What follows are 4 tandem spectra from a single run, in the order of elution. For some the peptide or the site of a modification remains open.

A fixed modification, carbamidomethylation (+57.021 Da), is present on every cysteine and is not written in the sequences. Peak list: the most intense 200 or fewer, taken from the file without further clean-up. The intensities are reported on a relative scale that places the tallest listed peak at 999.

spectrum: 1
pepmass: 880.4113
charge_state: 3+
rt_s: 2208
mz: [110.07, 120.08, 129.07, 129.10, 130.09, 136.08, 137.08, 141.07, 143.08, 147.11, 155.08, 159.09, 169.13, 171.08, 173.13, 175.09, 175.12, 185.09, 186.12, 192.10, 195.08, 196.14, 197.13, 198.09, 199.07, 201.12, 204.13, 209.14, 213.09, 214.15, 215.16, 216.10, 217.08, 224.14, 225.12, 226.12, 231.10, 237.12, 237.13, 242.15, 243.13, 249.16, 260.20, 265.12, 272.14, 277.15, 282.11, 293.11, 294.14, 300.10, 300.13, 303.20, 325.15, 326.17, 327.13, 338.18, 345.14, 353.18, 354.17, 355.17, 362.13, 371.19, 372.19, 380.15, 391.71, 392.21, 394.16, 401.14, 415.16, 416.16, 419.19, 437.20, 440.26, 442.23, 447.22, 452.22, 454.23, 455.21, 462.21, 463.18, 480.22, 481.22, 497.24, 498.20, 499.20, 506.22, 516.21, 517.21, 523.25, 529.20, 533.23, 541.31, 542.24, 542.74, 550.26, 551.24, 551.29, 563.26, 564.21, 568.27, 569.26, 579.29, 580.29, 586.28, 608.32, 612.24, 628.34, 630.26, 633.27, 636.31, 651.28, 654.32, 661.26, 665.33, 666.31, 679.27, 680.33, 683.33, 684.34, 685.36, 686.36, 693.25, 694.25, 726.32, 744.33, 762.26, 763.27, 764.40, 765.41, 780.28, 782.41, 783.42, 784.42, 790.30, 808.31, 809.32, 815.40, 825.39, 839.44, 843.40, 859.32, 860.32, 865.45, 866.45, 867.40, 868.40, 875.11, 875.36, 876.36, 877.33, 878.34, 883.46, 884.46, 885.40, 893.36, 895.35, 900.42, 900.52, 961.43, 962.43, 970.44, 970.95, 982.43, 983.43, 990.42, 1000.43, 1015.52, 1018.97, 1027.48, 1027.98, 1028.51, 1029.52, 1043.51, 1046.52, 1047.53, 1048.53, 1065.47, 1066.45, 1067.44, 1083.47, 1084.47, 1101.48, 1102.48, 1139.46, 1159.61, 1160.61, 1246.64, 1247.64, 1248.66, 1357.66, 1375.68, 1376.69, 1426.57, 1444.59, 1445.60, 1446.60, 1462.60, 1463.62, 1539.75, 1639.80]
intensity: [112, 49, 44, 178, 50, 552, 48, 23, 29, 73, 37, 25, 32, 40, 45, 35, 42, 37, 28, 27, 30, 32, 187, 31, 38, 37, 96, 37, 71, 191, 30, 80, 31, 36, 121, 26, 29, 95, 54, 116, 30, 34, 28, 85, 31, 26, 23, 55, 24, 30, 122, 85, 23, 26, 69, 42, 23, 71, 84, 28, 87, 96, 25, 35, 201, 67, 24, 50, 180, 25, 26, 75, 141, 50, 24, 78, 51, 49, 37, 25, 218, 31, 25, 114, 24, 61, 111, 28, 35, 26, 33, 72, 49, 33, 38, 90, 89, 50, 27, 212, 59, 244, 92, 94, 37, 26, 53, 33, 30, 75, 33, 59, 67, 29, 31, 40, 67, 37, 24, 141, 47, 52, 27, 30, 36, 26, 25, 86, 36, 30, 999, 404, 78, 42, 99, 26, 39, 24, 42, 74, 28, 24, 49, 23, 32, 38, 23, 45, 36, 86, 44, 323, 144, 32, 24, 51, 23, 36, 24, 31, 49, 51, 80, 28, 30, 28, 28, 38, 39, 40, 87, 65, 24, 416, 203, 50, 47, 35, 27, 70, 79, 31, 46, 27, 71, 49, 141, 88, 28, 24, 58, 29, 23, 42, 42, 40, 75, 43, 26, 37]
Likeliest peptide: QLETNPW[Oxidation]DTYESIYTPGSTHVGK
Posterior probability: 0.70
Other candidates: -
Precursor neutral mass: 2638.212 Da
What each peak is: y1 at 147.11; y2 at 204.13; y3 at 303.20; y4 at 440.26; y5 at 541.31; y6 at 628.34; y7 at 685.36; y8 at 782.41; y8^2+ at 391.71; y9 at 883.46; y9^2+ at 442.23; y10 at 1046.52; y11 at 1159.61; y12 at 1246.64; y13 at 1375.68; y15 at 1639.80; y18^2+ at 1027.48; b2 at 242.15; b3 at 371.19; b5 at 586.28; b6 at 683.33; b7 at 885.40; b8 at 1000.43; b9 at 1101.48; y1-H2O at 129.10; y1-NH3 at 130.09; y2-H2O at 186.12; y8-H2O at 764.40; y9-H2O at 865.45; y10-H2O at 1028.51; y13-H2O at 1357.66; y17-NH3^2+ at 970.44; y18-NH3^2+ at 1018.97; b2-H2O at 224.14; b2-NH3 at 225.12; b3-H2O at 353.18; b3-NH3 at 354.17; b4-H2O at 454.23; b4-NH3 at 455.21; b5-H2O at 568.27; b6-H2O at 665.33; b6-NH3 at 666.31; b7-H2O at 867.40; b8-H2O at 982.43; b9-H2O at 1083.47; b12-H2O at 1462.60; a2 at 214.15; PG internal at 155.08; SI-CO internal at 173.13; TN-H2O internal at 198.09; DT-H2O internal at 199.07; SI internal at 201.12; HV-CO internal at 209.14; ET-H2O internal at 213.09; TN internal at 216.10; DT internal at 217.08; ET internal at 231.10; TY-CO internal at 237.12; HV internal at 237.13; LE internal at 243.13; IY-CO internal at 249.16; TY internal at 265.12; PW[Oxidation]-CO internal at 272.14; IY internal at 277.15; YE internal at 293.11; PW[Oxidation] internal at 300.13; ETN-H2O internal at 327.13; THV internal at 338.18; ETN internal at 345.14; DTY-H2O internal at 362.13; DTY internal at 380.15; TYE internal at 394.16; PW[Oxidation]D internal at 415.16; YTPG internal at 419.19; PGSTH internal at 480.22; PW[Oxidation]DT internal at 516.21; NPW[Oxidation]D internal at 529.20; PGSTHV internal at 579.29; PW[Oxidation]DTY internal at 679.27; PW[Oxidation]DTYE internal at 808.31; imm. H at 110.07; imm. Y at 136.08; imm. W at 159.09; imm. Y 13C at 137.08; a2 13C at 215.16; b3-NH3 13C at 355.17; b3 13C at 372.19; y8^2+ 13C at 392.21; PW[Oxidation]D internal 13C at 416.16; PGSTH internal 13C at 481.22; PW[Oxidation]DT internal 13C at 517.21; PGSTHV internal 13C at 580.29; b6 13C at 684.34; y7 13C at 686.36; y8-H2O 13C at 765.41; y8 13C at 783.42; y8 13C2 at 784.42; PW[Oxidation]DTYE internal 13C at 809.32; y9-H2O 13C at 866.45; y9 13C at 884.46; y17-NH3^2+ 13C at 970.95; b8-H2O 13C at 983.43; y18^2+ 13C at 1027.98; y10-H2O 13C at 1029.52; y10 13C at 1047.53; y10 13C2 at 1048.53; b9-H2O 13C at 1084.47; y11 13C at 1160.61; y12 13C at 1247.64; y13 13C at 1376.69; b12-H2O 13C at 1463.62

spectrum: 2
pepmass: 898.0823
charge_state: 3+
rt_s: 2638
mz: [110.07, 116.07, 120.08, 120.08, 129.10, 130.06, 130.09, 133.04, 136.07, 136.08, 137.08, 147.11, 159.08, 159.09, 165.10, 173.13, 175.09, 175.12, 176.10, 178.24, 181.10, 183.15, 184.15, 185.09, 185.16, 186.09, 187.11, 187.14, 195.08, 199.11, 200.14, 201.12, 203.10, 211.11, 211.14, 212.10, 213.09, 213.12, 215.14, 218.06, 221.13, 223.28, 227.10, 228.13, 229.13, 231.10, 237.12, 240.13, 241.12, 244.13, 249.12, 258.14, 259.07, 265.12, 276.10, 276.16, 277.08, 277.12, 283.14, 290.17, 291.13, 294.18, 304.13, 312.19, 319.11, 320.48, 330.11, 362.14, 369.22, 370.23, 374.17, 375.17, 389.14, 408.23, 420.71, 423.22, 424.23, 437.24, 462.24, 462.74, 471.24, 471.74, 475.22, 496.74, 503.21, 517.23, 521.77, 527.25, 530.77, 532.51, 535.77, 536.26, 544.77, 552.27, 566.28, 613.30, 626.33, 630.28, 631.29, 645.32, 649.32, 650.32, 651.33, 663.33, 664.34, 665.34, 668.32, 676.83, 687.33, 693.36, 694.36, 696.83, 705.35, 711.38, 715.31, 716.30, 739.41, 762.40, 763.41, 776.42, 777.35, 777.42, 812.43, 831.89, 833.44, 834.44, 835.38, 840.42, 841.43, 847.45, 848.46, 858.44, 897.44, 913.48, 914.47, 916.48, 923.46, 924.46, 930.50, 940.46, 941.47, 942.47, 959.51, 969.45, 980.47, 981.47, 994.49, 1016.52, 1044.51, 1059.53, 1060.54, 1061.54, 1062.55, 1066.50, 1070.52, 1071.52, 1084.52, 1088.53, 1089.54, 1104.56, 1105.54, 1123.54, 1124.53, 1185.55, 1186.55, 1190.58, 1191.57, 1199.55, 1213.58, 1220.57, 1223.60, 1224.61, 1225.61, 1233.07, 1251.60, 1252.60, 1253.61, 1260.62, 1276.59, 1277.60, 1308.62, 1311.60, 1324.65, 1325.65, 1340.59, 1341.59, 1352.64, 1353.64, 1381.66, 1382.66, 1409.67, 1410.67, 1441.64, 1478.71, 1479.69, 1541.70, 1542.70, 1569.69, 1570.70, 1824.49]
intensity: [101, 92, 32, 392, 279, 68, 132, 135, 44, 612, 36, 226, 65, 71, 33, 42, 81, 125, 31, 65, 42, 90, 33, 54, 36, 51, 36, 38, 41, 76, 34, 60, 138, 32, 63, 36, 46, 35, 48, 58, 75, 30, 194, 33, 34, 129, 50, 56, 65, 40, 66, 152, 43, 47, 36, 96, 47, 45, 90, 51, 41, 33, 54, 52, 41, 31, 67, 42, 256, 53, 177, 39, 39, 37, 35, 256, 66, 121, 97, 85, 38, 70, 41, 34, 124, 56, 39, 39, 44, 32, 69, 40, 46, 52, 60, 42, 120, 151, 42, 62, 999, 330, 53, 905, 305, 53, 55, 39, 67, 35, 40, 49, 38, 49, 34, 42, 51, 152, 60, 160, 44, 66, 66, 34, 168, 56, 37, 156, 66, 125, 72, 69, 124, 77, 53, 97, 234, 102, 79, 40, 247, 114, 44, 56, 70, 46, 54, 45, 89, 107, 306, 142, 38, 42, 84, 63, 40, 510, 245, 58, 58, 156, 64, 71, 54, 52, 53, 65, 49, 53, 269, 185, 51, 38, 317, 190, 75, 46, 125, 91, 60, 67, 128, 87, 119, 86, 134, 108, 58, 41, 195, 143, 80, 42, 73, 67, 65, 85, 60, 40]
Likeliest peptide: TEENRPLTFYTGCEM[Oxidation]ALPE[Methyl]FEK
Posterior probability: 0.75
Other candidates: TEENRPLTFYTGCE[Methyl]M[Oxidation]ALPEFEK (prob. 0.05)
Precursor neutral mass: 2691.225 Da
What each peak is for the leading candidate: y1 at 147.11; y2 at 276.16; y3 at 423.22; y4 at 566.28; y5 at 663.33; y6 at 776.42; y7 at 847.45; y8 at 994.49; y9 at 1123.54; y11 at 1340.59; y12 at 1441.64; b2 at 231.10; b5 at 630.28; b7 at 840.42; b7^2+ at 420.71; b8 at 941.47; b8^2+ at 471.24; b9 at 1088.53; b9^2+ at 544.77; b10 at 1251.60; b11 at 1352.64; b11^2+ at 676.83; b12 at 1409.67; b13 at 1569.69; y1-H2O at 129.10; y1-NH3 at 130.09; y2-H2O at 258.14; y5-H2O at 645.32; y8-CH4SO at 930.50; y9-CH4SO at 1059.53; y11-CH4SO at 1276.59; b2-H2O at 213.09; b8-H2O at 923.46; b8-H2O^2+ at 462.24; b9-H2O at 1070.52; b9-H2O^2+ at 535.77; b9-NH3^2+ at 536.26; b11-NH3^2+ at 668.32; a2 at 203.10; a7 at 812.43; a8 at 913.48; a9 at 1060.54; a10 at 1223.60; a11 at 1324.65; a13 at 1541.70; TG internal at 159.08; PL-CO internal at 183.15; LT-CO internal at 187.14; PL internal at 211.14; PE[Methyl]-CO internal at 213.12; LT internal at 215.14; GC internal at 218.06; TF-CO internal at 221.13; YT-CO internal at 237.12; PE[Methyl] internal at 241.12; TF internal at 249.12; EM[Oxidation]-H2O internal at 259.07; YT internal at 265.12; EM[Oxidation] internal at 277.08; FE internal at 277.12; E[Methyl]F internal at 291.13; PLT-H2O internal at 294.18; PLT internal at 312.19; TGC internal at 319.11; PE[Methyl]FE internal at 517.23; imm. F at 120.08; imm. C(cam) at 133.04; imm. Y at 136.08; imm. Y 13C at 137.08; y3 13C at 424.23; b8-H2O^2+ 13C at 462.74; b5 13C at 631.29; y5 13C at 664.34; y5 13C2 at 665.34; y6 13C at 777.42; b7 13C at 841.43; y7 13C at 848.46; a8 13C at 914.47; b8-H2O 13C at 924.46; b8 13C at 942.47; a9 13C at 1061.54; a9 13C2 at 1062.55; b9-H2O 13C at 1071.52; b9 13C at 1089.54; y9 13C at 1124.53; a10 13C at 1224.61; a10 13C2 at 1225.61; b10 13C at 1252.60; b10 13C2 at 1253.61; y11-CH4SO 13C at 1277.60; a11 13C at 1325.65; y11 13C at 1341.59; b11 13C at 1353.64; b12 13C at 1410.67; a13 13C at 1542.70; b13 13C at 1570.70

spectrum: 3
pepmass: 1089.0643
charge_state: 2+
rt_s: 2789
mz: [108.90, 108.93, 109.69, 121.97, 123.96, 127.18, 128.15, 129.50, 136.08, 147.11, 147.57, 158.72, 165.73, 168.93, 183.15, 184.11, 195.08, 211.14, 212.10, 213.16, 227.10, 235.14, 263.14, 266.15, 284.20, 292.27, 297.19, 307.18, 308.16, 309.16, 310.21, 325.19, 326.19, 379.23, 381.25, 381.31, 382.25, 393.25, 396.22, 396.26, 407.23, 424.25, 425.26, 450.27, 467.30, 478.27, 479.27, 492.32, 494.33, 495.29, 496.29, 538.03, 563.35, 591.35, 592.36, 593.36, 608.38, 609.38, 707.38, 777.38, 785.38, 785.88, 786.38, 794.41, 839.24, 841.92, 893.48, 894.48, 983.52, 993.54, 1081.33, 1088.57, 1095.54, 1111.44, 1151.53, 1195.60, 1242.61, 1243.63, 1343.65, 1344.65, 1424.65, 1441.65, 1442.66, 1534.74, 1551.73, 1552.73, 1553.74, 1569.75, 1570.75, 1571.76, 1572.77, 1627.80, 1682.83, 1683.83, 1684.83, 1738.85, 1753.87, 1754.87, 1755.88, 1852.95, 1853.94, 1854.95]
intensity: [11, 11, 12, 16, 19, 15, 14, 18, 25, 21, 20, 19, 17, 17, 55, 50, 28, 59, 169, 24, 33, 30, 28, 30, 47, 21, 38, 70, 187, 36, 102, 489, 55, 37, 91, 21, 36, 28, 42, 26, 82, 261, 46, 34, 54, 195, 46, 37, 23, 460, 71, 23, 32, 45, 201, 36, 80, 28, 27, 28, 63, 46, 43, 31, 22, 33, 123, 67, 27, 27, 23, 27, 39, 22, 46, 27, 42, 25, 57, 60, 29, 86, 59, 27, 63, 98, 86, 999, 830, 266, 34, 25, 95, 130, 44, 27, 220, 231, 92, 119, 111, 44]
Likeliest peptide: NPIVALPETFSDVSDRW[Trp->Kynurenin]VK
Posterior probability: 0.85
Other candidates: -
PTMs: oxidation to kynurenine on W17 | Chemical formula: C98H153N25O31 | Calculated monoisotopic mass: 2176.1164 Da | Precursor neutral mass: 2176.114 Da
What each peak is: y1 at 147.11; y4 at 592.36; y5 at 707.38; y6 at 794.41; y7 at 893.48; y9 at 1095.54; y10 at 1242.61; y11 at 1343.65; y13 at 1569.75; y13^2+ at 785.38; y14 at 1682.83; y14^2+ at 841.92; y15 at 1753.87; y16 at 1852.95; y17^2+ at 983.52; b2 at 212.10; b3 at 325.19; b4 at 424.25; b5 at 495.29; b6 at 608.38; y6-NH3 at 777.38; y13-H2O at 1551.73; y13-NH3 at 1552.73; b2-NH3 at 195.08; b3-H2O at 307.18; b3-NH3 at 308.16; b4-NH3 at 407.23; b5-NH3 at 478.27; b6-NH3 at 591.35; a2 at 184.11; a3 at 297.19; a4 at 396.26; a5 at 467.30; PI-CO internal at 183.15; PI internal at 211.14; IV internal at 213.16; PE internal at 227.10; IVA internal at 284.20; PIV internal at 310.21; PIVA internal at 381.25; PIVAL internal at 494.33; b3-NH3 13C at 309.16; b3 13C at 326.19; PIVA internal 13C at 382.25; b4 13C at 425.26; b5-NH3 13C at 479.27; b5 13C at 496.29; y4 13C at 593.36; b6 13C at 609.38; y13^2+ 13C at 785.88; y13^2+ 13C2 at 786.38; y7 13C at 894.48; y11 13C at 1344.65; y13-NH3 13C at 1553.74; y13 13C at 1570.75; y13 13C2 at 1571.76; y13 13C3 at 1572.77; y14 13C at 1683.83; y14 13C2 at 1684.83; y15 13C at 1754.87; y15 13C2 at 1755.88; y16 13C at 1853.94; y16 13C2 at 1854.95

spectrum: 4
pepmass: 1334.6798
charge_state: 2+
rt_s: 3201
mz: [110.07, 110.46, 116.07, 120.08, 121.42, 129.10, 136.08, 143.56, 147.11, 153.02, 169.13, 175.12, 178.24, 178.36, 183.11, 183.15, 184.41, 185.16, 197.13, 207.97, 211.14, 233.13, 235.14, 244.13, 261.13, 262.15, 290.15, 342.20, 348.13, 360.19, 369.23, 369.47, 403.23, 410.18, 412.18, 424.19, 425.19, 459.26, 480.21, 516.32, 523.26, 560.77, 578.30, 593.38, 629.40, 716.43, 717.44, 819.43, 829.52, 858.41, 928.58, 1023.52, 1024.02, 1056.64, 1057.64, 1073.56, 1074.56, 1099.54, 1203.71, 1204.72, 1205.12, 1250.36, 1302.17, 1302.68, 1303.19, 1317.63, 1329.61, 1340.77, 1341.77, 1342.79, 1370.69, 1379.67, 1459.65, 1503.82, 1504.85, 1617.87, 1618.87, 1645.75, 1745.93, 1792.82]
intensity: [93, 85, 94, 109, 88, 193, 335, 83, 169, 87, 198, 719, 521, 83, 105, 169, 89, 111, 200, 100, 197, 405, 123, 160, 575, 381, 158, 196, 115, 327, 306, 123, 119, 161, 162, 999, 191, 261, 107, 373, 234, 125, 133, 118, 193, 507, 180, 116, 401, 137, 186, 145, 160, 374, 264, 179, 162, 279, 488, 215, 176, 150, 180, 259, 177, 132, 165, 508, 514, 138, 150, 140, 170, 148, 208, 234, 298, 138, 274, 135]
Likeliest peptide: M[Oxidation]IYVVGNEQNYHFQVLSILLDR selected as M+1
Posterior probability: 0.75
Other candidates: M[Oxidation]IYVVGN[Deamidated]EQNYHFQVLSILLDR (prob. 0.20)
Precursor neutral mass: 2667.345 Da (M+1 peak)
What each peak is for the leading candidate: y1 at 175.12; y2 at 290.15; y3 at 403.23; y4 at 516.32; y5 at 629.40; y6 at 716.43; y7 at 829.52; y8 at 928.58; y9 at 1056.64; y10 at 1203.71; y11 at 1340.77; y12 at 1503.82; y13 at 1617.87; y14 at 1745.93; y17^2+ at 1023.52; b2 at 261.13; b3 at 424.19; b4 at 523.26; b2-CH4SO at 197.13; b3-CH4SO at 360.19; b4-CH4SO at 459.26; a2 at 233.13; LLD internal at 342.20; imm. H at 110.07; imm. F at 120.08; imm. Y at 136.08; b3 13C at 425.19; y6 13C at 717.44; y17^2+ 13C at 1024.02; y9 13C at 1057.64; y10 13C at 1204.72; y11 13C at 1341.77; y13 13C at 1618.87

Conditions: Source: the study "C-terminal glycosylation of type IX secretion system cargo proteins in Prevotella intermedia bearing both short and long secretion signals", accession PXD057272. organism=Prevotella intermedia ATCC 25611 = DSM 20706. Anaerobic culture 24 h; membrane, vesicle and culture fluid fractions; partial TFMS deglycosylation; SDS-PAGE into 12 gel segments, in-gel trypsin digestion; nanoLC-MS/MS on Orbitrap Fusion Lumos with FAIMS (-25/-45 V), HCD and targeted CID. Experimental condition: strain: ATCC 25611; medium: brain-heart infusion and tryptic soy broth with hemin, vitamin K and cysteine; time: 24 h growth. Proteins were proteolysed with trypsin. Which instrument? Orbitrap Fusion Lumos.